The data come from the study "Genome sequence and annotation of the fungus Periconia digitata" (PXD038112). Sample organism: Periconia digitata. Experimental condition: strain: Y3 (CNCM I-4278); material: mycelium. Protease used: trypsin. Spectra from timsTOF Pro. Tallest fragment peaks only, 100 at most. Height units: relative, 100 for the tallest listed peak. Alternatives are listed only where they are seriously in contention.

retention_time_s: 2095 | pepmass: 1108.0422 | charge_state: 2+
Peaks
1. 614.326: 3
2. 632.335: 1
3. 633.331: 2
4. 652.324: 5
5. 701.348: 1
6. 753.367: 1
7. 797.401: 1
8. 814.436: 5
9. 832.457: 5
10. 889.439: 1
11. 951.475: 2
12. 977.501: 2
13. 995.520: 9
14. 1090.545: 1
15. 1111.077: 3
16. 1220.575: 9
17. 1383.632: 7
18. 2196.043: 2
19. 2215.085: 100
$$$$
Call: GSVQFLSIYPGDPTTPGYTSK
Confidence in the match: very likely
Lower-ranked matches: none
PTMs: none; Elemental formula: C101H151N23O33; Theoretical neutral mass: 2214.0845 Da; Protein: Uncharacterized protein (PDIGIT_LOCUS12450, A0A9W4UQT6); Protein positions: 242-262; Observed mass: 2214.070 Da; Residues the ladder does not order: G1-L6, S7-I8, P10-D12, P13-T14, P16-K21
Ions assigned: b6-H2O (614.326), b6 (632.335), y6 (652.324), b7-H2O (701.348), y7 (753.367), b8-H2O (814.436), b8 (832.457), y9 (951.475), b9-H2O (977.501), b9 (995.520), y12 (1220.575), y13 (1383.632), precursor (2215.085)